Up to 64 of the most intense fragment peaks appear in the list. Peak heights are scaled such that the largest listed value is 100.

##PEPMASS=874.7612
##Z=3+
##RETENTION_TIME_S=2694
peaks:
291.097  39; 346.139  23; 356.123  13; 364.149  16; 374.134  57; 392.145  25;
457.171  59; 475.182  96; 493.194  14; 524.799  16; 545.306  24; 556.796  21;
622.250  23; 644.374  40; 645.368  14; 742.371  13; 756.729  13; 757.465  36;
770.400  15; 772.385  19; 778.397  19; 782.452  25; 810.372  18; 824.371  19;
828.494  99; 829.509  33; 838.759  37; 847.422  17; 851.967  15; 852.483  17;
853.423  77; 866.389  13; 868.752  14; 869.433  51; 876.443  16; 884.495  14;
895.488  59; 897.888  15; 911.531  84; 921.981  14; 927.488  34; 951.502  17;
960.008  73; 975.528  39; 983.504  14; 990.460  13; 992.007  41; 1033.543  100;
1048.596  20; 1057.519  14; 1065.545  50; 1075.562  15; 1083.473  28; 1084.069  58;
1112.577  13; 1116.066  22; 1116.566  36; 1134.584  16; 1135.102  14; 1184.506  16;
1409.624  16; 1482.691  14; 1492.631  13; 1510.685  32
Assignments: 545.306: y4, 644.374: y5, 757.465: y6, 828.494: y7, 975.528: y8, 1112.577: y9, 556.796: y9^2, 770.400: y13^2, 927.488: y16^2, 992.007: y17^2, 1065.545: y18^2, 1116.066: y19^2, 291.097: b2, 392.145: b3, 493.194: b4, 1083.473: b9, 1409.624: b12, 1510.685: b13, 824.371: b14^2, 897.888: b15^2, 911.531: y8-CH4SO, 1048.596: y9-CH4SO, 524.799: y9-CH4SO^2, 895.488: y16-CH4SO^2, 960.008: y17-CH4SO^2, 983.504: y17-NH3^2, 1033.543: y18-CH4SO^2, 1084.069: y19-CH4SO^2, 374.134: b3-H2O, 475.182: b4-H2O, 622.250: b5-H2O, 364.149: a3, 1482.691: a13, 853.423: p-CH4SO^3, 868.752: p-H2O^3, 1116.566: y19^2 iso1
Top candidate: (fo)-FDTTFESARPTQTHM(ox)ALVQLER [0.85]
Mods: formylation on the N-terminus and oxidation on M15; Chemical formula: C113H176N32O38S; Monoisotopic mass: 2621.2544 Da; Precursor mass error: +2.8 ppm; Cleavages seen: 13 of 21; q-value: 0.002; Organism: Homo sapiens; Measured neutral mass: 2621.262 Da; Residues the ladder does not order: F1-D2, S7-R9, P10-Q12, Q19-R22

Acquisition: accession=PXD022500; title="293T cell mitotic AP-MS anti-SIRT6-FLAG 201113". Source organism: Homo sapiens. Experimental condition: strain: HEK293T; material: cells; treatment: paclitaxel (mitotic arrest); time: mitosis; medium: DMEM with 10% fetal bovine serum; extract: anti-FLAG immunoprecipitation, in-gel digest. The peptides result from digestion with trypsin. Fragmentation was carried out by HCD, with Q Exactive HF as the instrument.